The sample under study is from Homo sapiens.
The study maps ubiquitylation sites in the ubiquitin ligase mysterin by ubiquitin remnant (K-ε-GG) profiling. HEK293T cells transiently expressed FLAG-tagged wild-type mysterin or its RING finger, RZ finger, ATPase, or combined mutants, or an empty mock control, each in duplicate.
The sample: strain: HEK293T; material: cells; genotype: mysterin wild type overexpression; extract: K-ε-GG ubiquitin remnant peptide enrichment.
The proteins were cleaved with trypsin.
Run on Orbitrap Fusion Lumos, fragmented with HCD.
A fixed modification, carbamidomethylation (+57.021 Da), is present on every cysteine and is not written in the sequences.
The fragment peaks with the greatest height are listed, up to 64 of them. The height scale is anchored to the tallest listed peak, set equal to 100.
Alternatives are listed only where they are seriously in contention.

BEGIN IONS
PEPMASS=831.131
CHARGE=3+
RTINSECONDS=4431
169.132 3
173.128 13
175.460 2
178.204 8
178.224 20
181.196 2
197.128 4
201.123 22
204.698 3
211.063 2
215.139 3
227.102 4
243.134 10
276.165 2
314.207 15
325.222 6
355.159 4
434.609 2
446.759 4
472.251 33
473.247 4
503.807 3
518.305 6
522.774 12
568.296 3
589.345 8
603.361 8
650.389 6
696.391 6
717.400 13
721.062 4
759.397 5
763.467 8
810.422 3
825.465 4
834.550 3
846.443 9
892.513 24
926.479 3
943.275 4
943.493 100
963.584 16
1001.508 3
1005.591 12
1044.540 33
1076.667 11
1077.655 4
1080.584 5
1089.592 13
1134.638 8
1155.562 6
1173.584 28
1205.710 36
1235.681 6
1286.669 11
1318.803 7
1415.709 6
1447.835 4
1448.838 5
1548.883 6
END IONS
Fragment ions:
ion	m/z
y7	943.493
b11	1205.710
y7²⁺	472.251
y8	1044.540
y9	1173.584
b2	201.123
b9	963.584
b3	314.207
y18²⁺	1089.592
a2	173.128
y5	717.400
y8²⁺	522.774
y10	1286.669
b10	1076.667
internal EI	243.134
y6	846.443
y4	589.345
b11²⁺	603.361
b12	1318.803
internal PVK	325.222
y3	518.305
b14	1548.883
internal PVKPVE	650.389
y11	1415.709
y9-H2O	1155.562
b13 isotope	1448.838
y18-H2O²⁺	1080.584
internal PV	197.128
b13	1447.835
internal PEQ	355.159
internal PE	227.102
b8	834.550
internal PV-CO	169.132
y7-NH3	926.479
internal PVEIE	568.296
internal EI-CO	215.139
y2	276.165
Match: SLLPVKPVEIEIETPEQAK[GG]TR (prob. 0.99)
PTMs: a diglycine remnant of ubiquitin on K19; Elemental formula: C110H187N29O36; Calculated mass: 2490.3694 Da; Cleavages seen: 14 of 20; Protein's organism: Homo sapiens; Residues whose order the peaks leave open: S1-L2, P4-V8, T20-R21